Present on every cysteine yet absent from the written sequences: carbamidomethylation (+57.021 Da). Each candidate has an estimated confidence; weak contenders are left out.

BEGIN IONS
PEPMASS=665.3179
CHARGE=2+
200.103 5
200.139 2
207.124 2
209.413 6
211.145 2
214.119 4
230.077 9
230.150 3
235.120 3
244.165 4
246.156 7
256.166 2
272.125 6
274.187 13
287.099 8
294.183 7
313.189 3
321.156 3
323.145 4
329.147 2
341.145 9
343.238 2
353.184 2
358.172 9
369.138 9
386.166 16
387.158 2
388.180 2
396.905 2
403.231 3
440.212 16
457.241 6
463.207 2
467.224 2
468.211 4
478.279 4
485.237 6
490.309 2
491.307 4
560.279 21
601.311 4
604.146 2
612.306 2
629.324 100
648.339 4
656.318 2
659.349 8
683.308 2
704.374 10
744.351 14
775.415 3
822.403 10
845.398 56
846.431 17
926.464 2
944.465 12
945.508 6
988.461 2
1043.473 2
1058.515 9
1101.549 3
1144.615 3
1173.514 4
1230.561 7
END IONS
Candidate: VGDNVTDPEEVR [0.99]
Cleavages seen: 8 of 11
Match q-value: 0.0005
Order not shown by the fragments: G2-D3, P8-E9, V11-R12
Identified fragments: 214.119 internal-NV, 230.077 internal-DN, 272.125 b3, 274.187 y2, 287.099 internal-GDN, 329.147 internal-DNV, 358.172 a4, 369.138 b4-NH3, 386.166 b4, 403.231 y3, 457.241 a5, 467.224 b5-H2O, 468.211 b5-NH3, 485.237 b5, 612.306 y5-NH3, 629.324 y5, 656.318 p-H2O++, 683.308 b7-H2O, 744.351 y6, 845.398 y7, 926.464 y8-H2O, 944.465 y8, 1058.515 y9, 1230.561 y11

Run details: Species in the dataset: Synechococcus sp. and Picosynechococcus sp. PCC 7002. Conditions of this sample: strain: PCC 7002; material: cells; medium: A+ medium, 37 °C, continuous light; treatment: biotin-phenol 2.5 mM 30 min then H2O2 10 mM 1 min (APEX2 labelling); extract: streptavidin enrichment of biotinylated proteins, on-bead trypsin digest. Digest: trypsin. These spectra were measured on Q Exactive HF-X. Fragments with a clear isotope pattern were recalculated as singly charged ions.